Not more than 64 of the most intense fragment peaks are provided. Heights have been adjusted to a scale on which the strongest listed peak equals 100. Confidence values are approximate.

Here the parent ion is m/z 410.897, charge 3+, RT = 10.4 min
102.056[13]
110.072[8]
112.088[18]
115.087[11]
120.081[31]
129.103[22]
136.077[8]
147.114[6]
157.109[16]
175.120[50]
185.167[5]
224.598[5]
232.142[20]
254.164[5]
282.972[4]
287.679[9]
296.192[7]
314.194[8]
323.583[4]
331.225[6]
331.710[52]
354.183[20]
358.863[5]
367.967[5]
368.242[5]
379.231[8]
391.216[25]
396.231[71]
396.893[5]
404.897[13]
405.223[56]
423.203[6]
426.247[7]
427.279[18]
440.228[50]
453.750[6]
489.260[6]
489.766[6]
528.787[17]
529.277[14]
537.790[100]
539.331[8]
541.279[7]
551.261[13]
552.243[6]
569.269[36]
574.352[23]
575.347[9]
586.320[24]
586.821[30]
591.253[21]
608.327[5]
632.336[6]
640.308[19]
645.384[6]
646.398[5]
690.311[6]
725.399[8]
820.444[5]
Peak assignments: 175.120 = y1, 331.225 = y2, 296.192 = y4^2, 331.710 = y5^2, 396.231 = y6^2, 453.750 = y7^2, 489.260 = y8^2, 537.790 = y9^2, 358.863 = y9^3, 254.164 = b2, 440.228 = b4, 569.269 = b5, 640.308 = b6, 528.787 = b9^2, 157.109 = y1-H2O, 314.194 = y2-NH3, 427.279 = y3-NH3, 574.352 = y4-NH3, 287.679 = y4-NH3^2, 645.384 = y5-NH3, 529.277 = y9-NH3^2, 423.203 = b4-NH3, 551.261 = b5-H2O, 552.243 = b5-NH3, 541.279 = a5, 404.897 = precursor-H2O^3, 405.223 = precursor-NH3^3, 102.056 = imm(E), 112.088 = imm(R-NH3), 120.081 = imm(F), 489.766 = y8^2 13C
Candidate: RPADEAFIRR, 99%
PTMs: none; Theoretical neutral mass: 1229.6629 Da; Matched intensity: 70%; Cleavages seen: 8 of 9; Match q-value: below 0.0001; Measured neutral mass: 1229.669 Da; Residues the ladder does not order: F7-I8

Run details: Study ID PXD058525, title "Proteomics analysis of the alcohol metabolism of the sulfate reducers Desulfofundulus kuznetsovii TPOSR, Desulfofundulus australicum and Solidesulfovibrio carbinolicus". Experimental condition: material: cells; genotype: wild type; treatment: electron donor: ethanol; dose: 20 mM; medium: sulfate basal medium with cobalt and vitamin B12; time: mid-exponential phase. The digesting enzyme was trypsin. The peptide ions were fragmented by HCD; the mass spectrometer was Orbitrap Exploris 480.